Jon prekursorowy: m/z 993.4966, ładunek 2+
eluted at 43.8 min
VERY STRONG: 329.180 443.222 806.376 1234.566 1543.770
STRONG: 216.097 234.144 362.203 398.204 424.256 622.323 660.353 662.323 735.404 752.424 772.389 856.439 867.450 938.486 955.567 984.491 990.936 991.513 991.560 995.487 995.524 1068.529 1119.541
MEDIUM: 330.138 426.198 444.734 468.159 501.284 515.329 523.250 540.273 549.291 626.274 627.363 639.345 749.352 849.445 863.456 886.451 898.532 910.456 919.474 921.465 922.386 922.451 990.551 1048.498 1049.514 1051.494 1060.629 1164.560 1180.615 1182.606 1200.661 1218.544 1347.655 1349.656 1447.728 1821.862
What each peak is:
216.097 → b2
234.144 → y2
329.180 → b3
362.203 → y3
424.256 → int(LNPV)
426.198 → b4-NH3
443.222 → b4
523.250 → b5-NH3
540.273 → b5
622.323 → b6-NH3
639.345 → b6
662.323 → y5
735.404 → b7-NH3
749.352 → y6
752.424 → b7
772.389 → y14(2+)
806.376 → y7
849.445 → b8-H2O
867.450 → b8
919.474 → y8
921.465 → b9-NH3
938.486 → b9
984.491 → precursor-H2O(2+)
1048.498 → y9
1049.514 → b10-H2O
1119.541 → y10
1180.615 → b11
1234.566 → y11
1347.655 → y12
1543.770 → y14
1821.862 → b17-H2O
Suggested sequence: SQLNPVLDAELGSNWQSK
How sure: near certain
Could also be: nothing close
Calculated mass: 1984.9854 Da | Precursor error: -3.4 ppm | Explained intensity: 64% | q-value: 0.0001

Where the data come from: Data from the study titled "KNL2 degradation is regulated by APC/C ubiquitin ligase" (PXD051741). The sample was prepared from Arabidopsis thaliana. Peptides were produced with trypsin as the protease. The measurements were made on maXis.